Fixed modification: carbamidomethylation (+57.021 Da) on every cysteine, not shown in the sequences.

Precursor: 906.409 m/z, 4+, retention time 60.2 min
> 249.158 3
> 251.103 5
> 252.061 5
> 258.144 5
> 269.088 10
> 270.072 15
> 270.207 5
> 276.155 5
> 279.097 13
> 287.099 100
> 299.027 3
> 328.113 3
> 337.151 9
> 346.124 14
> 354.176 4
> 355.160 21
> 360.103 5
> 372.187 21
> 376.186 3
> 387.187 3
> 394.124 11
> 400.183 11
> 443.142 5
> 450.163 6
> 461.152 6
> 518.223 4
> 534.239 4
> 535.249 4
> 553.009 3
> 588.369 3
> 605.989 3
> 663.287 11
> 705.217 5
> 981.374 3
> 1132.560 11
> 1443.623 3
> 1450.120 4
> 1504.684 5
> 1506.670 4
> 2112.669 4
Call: GNDIYDDETDEILLFDLHEQDNLNKEEEEK
Match confidence: low
Measured neutral mass: 3621.607 Da
Identified fragments: 287.099 is b3, 372.187 is a4, 270.072 is b3-17, 346.124 is int(DET), 279.097 is int(YD), 394.124 is int(YDD), 1132.560 is y9, 400.183 is b4, 663.287 is y5, 269.088 is b3-18, 461.152 is int(DDET), 1504.684 is y12, 276.155 is y2, 360.103 is int(DDE), 258.144 is y2-18, 251.103 is int(YD-28), 534.239 is y4, 376.186 is int(LFD), 387.187 is y3-18, 328.113 is int(DET-18)

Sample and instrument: Conditions of this sample: organism: Helicobacter pylori. Peptides were produced with trypsin as the protease.